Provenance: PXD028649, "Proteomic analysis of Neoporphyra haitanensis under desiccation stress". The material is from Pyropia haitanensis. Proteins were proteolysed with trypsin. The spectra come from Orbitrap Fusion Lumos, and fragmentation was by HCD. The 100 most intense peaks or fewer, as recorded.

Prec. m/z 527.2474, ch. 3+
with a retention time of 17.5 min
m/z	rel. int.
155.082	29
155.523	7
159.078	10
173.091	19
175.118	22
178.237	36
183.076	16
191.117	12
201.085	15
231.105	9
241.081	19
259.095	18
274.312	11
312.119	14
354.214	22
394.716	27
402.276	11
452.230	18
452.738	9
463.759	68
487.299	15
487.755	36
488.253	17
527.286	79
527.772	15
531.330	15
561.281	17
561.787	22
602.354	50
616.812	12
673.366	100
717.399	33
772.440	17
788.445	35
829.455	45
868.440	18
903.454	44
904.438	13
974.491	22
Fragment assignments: 175.118 [y1 +R], 402.276 [y3 +VK], 531.330 [y4 +E], 602.354 [y5 +A], 717.399 [y6 +D], 394.716 [y7++ +A], 903.454 [y8 +D], 452.230 [y8++], 974.491 [y9 +A], 487.755 [y9++], 561.281 [y10++ +F], 201.085 [b2 +EA], 183.076 [b2-H2O], 312.119 [b3-H2O], 173.091 [a2], 488.253 [y9++ isotope], 561.787 [y10++ isotope]
Best candidate: EAEEFADADAEVKR, probability 99%
PTMs: none; Molecular formula: C66H102N18O27; Theoretical neutral mass: 1578.7162 Da; Precursor error: +2.6 ppm; Matched intensity: 40%; Backbone bonds with an ion: 10 of 13; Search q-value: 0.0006; Residues the ladder does not order: E1-A2, V12-K13